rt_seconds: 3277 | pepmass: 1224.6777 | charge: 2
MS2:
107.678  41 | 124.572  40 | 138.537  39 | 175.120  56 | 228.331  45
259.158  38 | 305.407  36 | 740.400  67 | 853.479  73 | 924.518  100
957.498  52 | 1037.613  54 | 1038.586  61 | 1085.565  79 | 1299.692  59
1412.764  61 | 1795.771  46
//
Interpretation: (+304.21)-SNFSLAILNVGAPAAGMNAAVR
Posterior probability: 90%
Alternative assignments: none close
Bond coverage: 7 of 21
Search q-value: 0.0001
Organism: Mus musculus
Fragment matches: y1 = 175.120, y10 = 957.498, y12 = 1085.565, b4 = 740.400, b5 = 853.479, b6 = 924.518, b7 = 1037.613

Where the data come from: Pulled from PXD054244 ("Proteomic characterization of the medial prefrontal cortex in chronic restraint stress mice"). Sample species: Mus musculus. Experimental condition: material: medial prefrontal cortex. The digest was prepared with trypsin. Source instrument: Orbitrap Fusion Lumos.